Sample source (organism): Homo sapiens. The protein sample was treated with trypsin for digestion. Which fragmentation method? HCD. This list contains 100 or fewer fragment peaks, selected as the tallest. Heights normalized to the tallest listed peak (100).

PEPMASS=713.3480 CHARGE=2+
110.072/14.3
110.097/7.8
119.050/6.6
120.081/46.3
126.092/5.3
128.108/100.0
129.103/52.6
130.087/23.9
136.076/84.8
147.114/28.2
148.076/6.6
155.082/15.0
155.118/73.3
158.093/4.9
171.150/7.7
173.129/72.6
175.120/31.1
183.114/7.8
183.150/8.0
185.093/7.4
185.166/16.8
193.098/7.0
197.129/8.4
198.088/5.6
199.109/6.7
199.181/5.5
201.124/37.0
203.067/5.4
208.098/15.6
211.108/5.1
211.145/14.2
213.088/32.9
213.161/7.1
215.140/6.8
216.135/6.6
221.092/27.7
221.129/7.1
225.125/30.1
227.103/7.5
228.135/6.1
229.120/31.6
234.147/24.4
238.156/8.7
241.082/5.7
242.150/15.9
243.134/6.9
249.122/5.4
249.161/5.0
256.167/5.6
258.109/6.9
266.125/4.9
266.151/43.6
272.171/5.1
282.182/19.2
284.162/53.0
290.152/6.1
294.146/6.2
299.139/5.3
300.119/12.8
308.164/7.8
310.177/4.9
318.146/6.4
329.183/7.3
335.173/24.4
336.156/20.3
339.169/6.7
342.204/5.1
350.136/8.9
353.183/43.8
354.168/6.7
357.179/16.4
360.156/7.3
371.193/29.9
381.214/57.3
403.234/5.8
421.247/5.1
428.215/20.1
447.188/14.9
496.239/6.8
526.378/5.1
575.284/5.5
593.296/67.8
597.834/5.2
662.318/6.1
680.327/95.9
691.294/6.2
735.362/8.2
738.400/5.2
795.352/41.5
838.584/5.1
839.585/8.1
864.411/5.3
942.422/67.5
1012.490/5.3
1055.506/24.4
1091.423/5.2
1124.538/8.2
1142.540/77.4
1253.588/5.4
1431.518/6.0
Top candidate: (ac)-LQSLFDSPDFSK
Conf.: 99%
Molecular formula: C65H96N14O22 | Monoisotopic mass: 1424.6824 Da | Precursor mass error: -0.6 ppm | Intensity explained: 60% | Backbone bonds with an ion: 10 of 11 | Measured neutral mass: 1424.681 Da | Stretches of unproven order: L1-Q2
Peak identities: 120.081 = immonium F; 128.108 = a1; 129.103 = y1-18; 130.087 = y1-17; 147.114 = y1; 173.129 = internal SL-28; 183.114 = internal SL-18; 185.093 = internal SP; 201.124 = internal SL; 203.067 = internal DS; 213.088 = internal PD; 216.135 = y2-18; 234.147 = y2; 256.167 = a2; 266.151 = b2-18; 284.162 = b2; 300.119 = internal DSP; 329.183 = internal QSL; 350.136 = internal FDS; 353.183 = b3-18; 354.168 = b3-17; 360.156 = internal PDF; 371.193 = b3; 381.214 = y3; 447.188 = internal FDSP; 496.239 = y4; 575.284 = y5-18; 593.296 = y5; 662.318 = y6-18; 680.327 = y6; 795.352 = y7; 942.422 = y8; 1055.506 = y9; 1124.538 = y10-18; 1142.540 = y10; 1253.588 = y11-17